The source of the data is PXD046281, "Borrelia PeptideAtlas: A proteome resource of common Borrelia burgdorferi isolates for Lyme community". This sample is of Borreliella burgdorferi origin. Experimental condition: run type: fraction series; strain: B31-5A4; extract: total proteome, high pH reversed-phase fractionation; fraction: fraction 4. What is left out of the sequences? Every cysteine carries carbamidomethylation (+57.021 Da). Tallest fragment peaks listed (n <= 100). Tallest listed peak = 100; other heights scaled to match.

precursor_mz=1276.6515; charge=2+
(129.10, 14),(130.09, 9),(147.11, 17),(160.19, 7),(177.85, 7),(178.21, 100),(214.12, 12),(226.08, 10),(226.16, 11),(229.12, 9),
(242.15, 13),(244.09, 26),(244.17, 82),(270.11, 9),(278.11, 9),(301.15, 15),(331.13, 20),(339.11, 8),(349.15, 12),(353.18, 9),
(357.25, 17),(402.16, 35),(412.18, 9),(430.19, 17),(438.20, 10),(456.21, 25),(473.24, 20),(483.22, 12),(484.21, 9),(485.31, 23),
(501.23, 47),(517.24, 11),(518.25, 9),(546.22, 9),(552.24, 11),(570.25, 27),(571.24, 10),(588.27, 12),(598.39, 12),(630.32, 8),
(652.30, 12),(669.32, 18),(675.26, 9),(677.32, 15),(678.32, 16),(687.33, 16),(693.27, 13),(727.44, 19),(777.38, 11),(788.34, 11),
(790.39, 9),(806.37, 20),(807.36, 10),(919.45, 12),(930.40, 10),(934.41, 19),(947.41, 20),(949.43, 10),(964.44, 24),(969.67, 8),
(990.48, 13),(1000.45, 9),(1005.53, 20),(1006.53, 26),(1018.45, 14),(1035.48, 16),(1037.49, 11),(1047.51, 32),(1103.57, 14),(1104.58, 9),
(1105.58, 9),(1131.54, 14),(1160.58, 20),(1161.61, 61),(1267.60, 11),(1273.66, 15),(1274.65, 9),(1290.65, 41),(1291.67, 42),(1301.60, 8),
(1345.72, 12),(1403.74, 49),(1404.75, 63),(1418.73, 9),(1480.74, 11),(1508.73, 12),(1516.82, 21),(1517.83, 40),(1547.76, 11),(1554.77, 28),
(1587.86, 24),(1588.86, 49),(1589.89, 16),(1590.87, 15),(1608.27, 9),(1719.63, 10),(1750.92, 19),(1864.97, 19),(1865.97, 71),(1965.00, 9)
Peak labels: 147.11 is y1; 244.17 is y2; 357.25 is y3; 485.31 is y4; 598.39 is y5; 727.44 is y6; 1005.53 is y8; 1161.61 is y10; 1290.65 is y11; 1403.74 is y12; 1516.82 is y13; 1587.86 is y14; 1750.92 is y15; 1864.97 is y16; 402.16 is b4; 501.23 is b5; 588.27 is b6; 687.33 is b7; 964.44 is b9; 1035.48 is b10; 129.10 is y1-H2O; 130.09 is y1-NH3; 226.16 is y2-H2O; 270.11 is b3-H2O; 483.22 is b5-H2O; 484.21 is b5-NH3; 570.25 is b6-H2O; 571.24 is b6-NH3; 669.32 is b7-H2O; 947.41 is b9-NH3; 1018.45 is b10-NH3; 1131.54 is b11-NH3; 473.24 is a5; 301.15 is internal-NVS; 331.13 is internal-SEN; 349.15 is internal-NYA; 430.19 is internal-SENV; 1006.53 is y8 13C; 1291.67 is y11 13C; 1404.75 is y12 13C; 1517.83 is y13 13C; 1588.86 is y14 13C; 1589.89 is y14 13C2; 1590.87 is y14 13C3; 1865.97 is y16 13C
First choice: ASENVSVNYAIIEGVYDEIQIPK picked at isotope +1 (highly likely)
Mods: none; Theoretical neutral mass: 2550.2853 Da; Measured neutral mass: 2551.288 Da (M+1 peak); Stretches of unproven order: A1-N4, G14-V15, Y16-D17